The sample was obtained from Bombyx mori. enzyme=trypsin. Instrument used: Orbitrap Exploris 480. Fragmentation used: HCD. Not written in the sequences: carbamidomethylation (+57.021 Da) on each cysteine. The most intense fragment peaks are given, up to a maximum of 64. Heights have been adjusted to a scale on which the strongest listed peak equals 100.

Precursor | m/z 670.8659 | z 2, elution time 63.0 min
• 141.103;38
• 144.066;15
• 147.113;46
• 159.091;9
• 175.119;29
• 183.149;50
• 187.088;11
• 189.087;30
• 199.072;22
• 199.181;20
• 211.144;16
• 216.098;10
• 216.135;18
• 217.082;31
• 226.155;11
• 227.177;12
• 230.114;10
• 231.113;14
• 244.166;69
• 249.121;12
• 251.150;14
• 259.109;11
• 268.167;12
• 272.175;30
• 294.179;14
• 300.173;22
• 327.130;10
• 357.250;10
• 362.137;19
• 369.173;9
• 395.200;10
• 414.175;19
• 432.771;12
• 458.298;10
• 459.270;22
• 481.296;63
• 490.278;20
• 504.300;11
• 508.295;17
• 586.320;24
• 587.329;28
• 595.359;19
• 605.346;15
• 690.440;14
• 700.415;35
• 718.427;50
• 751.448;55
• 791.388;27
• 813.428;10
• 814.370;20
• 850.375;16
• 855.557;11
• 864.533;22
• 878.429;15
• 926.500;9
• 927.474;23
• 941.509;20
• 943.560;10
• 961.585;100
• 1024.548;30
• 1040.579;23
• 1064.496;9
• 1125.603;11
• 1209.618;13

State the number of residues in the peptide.
Length: 12 residues.

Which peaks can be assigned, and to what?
[(961.585, "y9"), (244.166, "y2"), (481.296, "y9++"), (751.448, "y7"), (147.113, "y1"), (217.082, "b2"), (189.087, "a2"), (864.533, "y8"), (199.072, "b2-H2O"), (595.359, "y5"), (362.137, "b3-H2O"), (605.346, "int(PIGVHT)"), (432.771, "y8++"), (268.167, "int(PIG)"), (226.155, "y2-H2O"), (458.298, "y4"), (357.250, "y3")]

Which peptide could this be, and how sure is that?
DTYPIGVHTLPK
Confidence: very strong

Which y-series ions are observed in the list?
y1, y2, y3, y4, y5, y7, y8 and y9.

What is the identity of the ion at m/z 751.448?
At m/z 751.448: y7, corresponding to the last 7 residues (GVHTLPK), charge 1+.

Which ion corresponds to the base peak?
Assignment for m/z 961.585: y9, i.e. the last 9 residues (PIGVHTLPK), charge 1+.